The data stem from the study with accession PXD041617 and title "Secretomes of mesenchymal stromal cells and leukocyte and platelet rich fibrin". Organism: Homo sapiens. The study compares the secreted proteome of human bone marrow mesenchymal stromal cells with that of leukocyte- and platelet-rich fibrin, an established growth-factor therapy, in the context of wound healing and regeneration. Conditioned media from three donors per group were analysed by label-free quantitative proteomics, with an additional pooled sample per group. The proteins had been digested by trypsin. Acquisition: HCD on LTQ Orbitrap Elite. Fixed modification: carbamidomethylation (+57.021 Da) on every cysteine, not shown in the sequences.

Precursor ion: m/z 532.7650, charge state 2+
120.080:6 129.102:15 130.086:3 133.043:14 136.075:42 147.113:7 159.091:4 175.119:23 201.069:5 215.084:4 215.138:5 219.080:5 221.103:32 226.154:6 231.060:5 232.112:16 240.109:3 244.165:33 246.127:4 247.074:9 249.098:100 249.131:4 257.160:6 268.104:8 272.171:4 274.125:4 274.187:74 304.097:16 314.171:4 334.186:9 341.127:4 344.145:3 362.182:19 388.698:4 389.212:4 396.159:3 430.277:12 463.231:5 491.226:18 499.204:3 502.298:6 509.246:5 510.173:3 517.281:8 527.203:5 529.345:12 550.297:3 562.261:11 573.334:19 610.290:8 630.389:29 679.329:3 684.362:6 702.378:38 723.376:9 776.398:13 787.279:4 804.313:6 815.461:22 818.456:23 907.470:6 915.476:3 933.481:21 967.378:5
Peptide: MDGMTVGVVR
ID confidence: 0.99
Competing matches: nothing close
Precursor mass error: +0.0 ppm
Explained intensity: 29%
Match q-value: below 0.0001
Peptide ends: one end was not made by the enzyme
Interpreted peaks:
| m/z | ion |
|---|---|
| 175.12 | y1 |
| 219.08 | a2 |
| 247.07 | b2 |
| 257.16 | y2-NH3 |
| 274.19 | y2 |
| 304.10 | b3 |
| 430.28 | y4 |
| 529.35 | y5 |
| 630.39 | y6 |
| 818.46 | y8 |
| 915.48 | y9-H2O |
| 933.48 | y9 |